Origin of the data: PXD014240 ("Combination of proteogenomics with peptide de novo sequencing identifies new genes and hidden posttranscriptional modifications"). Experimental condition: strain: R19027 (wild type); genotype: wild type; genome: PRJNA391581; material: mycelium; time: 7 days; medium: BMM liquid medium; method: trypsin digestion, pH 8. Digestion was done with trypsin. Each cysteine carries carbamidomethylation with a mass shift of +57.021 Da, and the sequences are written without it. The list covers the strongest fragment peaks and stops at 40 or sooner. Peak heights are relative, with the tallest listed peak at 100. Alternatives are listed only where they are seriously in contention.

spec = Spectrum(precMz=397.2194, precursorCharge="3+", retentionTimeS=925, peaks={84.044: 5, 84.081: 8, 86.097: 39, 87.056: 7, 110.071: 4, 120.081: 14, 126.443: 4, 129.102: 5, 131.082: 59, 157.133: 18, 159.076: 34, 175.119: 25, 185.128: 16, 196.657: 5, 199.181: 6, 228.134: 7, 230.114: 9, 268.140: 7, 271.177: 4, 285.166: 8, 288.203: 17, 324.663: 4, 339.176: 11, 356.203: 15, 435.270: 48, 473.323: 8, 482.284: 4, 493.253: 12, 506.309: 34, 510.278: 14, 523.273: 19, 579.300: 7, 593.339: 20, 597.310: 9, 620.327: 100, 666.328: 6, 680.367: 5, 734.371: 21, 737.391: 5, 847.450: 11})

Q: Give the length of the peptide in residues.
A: Number of residues: 11.

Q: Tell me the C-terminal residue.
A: Arginine, R.

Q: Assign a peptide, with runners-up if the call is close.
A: QRAPGSSAFLR
Confidence in the match: very strong

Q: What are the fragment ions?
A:
84.044: imm Q-NH3
86.097: imm L/I
120.081: imm F
131.082: int SA-CO
159.076: int SA
175.119: y1
268.140: b2-NH3
271.177: y2-NH3
285.166: b2
288.203: y2
339.176: b3-NH3
356.203: b3
435.270: y3
482.284: a5
493.253: b5-NH3
506.309: y4
510.278: b5
579.300: b6-H2O
593.339: y5
597.310: b6
666.328: b7-H2O
680.367: y6
737.391: y7

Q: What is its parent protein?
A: UBA domain-containing protein (SMACR_07551, A0A8S8ZZB0), residues 218 to 228.

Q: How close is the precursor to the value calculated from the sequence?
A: Using the theoretical m/z of 397.2194, one obtains an error of 0.0 ppm.

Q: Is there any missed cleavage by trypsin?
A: Yes, 1: after R2.

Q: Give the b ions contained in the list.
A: b2, b3, b5 and b6.